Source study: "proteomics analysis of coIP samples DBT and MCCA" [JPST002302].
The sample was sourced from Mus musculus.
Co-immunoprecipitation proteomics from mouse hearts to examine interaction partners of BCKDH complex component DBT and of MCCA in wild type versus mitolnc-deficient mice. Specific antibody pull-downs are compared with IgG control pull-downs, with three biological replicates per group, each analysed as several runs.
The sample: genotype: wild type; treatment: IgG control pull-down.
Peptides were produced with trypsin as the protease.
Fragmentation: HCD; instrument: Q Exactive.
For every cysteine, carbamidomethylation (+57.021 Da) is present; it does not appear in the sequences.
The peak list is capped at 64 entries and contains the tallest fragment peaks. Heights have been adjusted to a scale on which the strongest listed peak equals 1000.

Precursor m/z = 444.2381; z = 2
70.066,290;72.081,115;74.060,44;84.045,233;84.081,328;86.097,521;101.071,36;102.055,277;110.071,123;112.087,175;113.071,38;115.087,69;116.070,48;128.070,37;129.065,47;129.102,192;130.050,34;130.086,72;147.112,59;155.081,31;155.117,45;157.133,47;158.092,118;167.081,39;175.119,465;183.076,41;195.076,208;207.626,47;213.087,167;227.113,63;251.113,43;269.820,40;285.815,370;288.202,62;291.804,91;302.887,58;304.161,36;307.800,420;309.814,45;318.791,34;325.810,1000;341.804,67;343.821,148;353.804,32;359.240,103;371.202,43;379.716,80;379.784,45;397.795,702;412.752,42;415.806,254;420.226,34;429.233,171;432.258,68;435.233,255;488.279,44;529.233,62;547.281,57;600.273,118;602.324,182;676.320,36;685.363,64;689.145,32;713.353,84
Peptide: RENEALR
Match probability: 50%
Competing matches: RENEAIR, probability 50%
Measured neutral mass: 886.462 Da
Assignments for the first candidate: 175.119 y1; 288.202 y2; 359.240 y3; 488.279 y4; 602.324 y5; 529.233 b4; 600.273 b5; 713.353 b6; 158.092 y1-NH3; 685.363 a6; 435.233 p-H2O++; 84.045 Imm-E-H2O; 86.097 Imm-L/I; 102.055 Imm-E; 112.087 Imm-R-NH3